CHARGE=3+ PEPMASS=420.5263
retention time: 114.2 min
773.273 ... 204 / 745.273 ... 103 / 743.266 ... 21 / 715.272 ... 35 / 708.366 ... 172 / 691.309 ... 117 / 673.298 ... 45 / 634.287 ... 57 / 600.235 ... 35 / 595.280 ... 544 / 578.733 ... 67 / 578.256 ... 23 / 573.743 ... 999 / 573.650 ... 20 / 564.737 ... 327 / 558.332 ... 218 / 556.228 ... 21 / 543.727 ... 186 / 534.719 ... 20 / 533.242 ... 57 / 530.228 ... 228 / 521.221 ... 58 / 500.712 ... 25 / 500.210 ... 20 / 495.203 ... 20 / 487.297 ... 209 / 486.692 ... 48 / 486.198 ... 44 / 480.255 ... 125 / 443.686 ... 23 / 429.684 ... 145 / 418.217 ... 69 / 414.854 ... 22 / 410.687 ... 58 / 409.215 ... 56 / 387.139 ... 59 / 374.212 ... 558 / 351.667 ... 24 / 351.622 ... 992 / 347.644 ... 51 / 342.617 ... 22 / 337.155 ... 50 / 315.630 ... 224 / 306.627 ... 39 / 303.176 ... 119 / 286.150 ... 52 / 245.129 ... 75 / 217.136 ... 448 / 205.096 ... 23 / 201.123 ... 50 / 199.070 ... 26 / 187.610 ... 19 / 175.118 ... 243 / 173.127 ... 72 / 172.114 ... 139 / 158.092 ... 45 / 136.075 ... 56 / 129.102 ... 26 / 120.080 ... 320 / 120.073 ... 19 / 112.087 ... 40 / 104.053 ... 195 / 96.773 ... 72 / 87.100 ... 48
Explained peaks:
y(1) +R: 175.118
y(2) +Q: 303.176
y(3) +A: 374.212
y(3)^2: 187.610
y(4) +I: 487.297
y(5) +A: 558.332
y(9)^2: 530.228
y(10)^2 +S: 573.743
b(2) +LS: 201.123
b(7): 773.273
y(1)-17: 158.092
y(2)-17: 286.150
y(6)-17^2: 347.644
y(8)-17^2: 486.198
y(9)-18^2: 521.221
y(10)-18^2: 564.737
a(2): 173.127
a(7): 745.273
prec-17^3: 414.854
Imm-R-17: 112.087
Imm-Y: 136.075
Peptide call: LSANYDAIAQR + a calcium ion in place of two protons (+37.947 Da) (site open)
Match probability: 90%
Precursor neutral mass: 1258.557 Da

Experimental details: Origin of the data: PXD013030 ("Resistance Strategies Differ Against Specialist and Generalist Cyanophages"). The sample: organism: Synechococcus; treatment: cyanophage infection. Protein digestion was performed with trypsin. The instrument was Q Exactive, and the fragmentation method was HCD.